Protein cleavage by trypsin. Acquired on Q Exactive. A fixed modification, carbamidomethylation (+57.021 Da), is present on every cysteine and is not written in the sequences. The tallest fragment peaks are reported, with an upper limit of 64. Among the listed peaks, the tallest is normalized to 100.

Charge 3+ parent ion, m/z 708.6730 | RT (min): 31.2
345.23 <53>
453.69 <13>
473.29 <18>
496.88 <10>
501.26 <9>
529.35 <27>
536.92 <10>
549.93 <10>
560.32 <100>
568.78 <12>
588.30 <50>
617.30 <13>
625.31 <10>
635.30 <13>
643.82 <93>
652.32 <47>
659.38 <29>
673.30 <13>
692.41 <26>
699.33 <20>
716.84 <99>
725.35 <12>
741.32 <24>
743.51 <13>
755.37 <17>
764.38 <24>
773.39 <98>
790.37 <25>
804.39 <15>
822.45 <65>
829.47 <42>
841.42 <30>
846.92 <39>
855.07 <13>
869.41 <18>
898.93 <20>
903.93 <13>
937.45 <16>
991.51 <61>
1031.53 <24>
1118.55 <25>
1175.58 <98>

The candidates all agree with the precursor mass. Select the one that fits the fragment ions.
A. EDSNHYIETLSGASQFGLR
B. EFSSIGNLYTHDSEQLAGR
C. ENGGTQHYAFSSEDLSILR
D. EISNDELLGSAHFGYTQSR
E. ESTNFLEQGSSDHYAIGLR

Candidate E, ESTNFLEQGSSDHYAIGLR.

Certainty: confident
Labelled peaks:
345.23 y3
529.35 y5
692.41 y6
829.47 y7
1031.53 y9
1118.55 y10
1175.58 y11
588.30 y11++
652.32 y12++
716.84 y13++
773.39 y14++
846.92 y15++
903.93 y16++
643.82 y12-NH3++
764.38 y14-H2O++